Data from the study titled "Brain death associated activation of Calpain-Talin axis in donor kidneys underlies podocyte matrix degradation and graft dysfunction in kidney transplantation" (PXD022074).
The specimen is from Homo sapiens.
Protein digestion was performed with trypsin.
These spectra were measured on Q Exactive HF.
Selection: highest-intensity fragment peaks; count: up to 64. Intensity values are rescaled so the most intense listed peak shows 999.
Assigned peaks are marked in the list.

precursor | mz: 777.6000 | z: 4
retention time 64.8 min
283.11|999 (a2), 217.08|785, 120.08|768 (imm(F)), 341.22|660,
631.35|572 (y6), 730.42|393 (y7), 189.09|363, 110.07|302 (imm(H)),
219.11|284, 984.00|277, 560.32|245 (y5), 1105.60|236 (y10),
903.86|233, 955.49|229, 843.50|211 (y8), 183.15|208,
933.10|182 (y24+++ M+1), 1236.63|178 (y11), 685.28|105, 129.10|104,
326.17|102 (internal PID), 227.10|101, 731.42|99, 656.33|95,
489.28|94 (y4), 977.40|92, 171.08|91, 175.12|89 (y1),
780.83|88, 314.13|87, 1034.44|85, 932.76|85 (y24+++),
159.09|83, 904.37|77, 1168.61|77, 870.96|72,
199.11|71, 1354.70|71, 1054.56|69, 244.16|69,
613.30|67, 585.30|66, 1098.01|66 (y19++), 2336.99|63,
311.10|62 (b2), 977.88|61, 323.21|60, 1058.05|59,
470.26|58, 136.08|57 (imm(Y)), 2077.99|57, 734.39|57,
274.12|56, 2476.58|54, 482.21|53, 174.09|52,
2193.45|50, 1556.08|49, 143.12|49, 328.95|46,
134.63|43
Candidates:
1. M[Oxidation]YPIDFEKDDDSNFHMDFIVAASNLR with an M+1 precursor 40%
2. M[Oxidation]YPIDFEKDDDSN[Deamidated]FHMDFIVAASNLR 35%
The extra dalton could be deamidation or an isotope peak.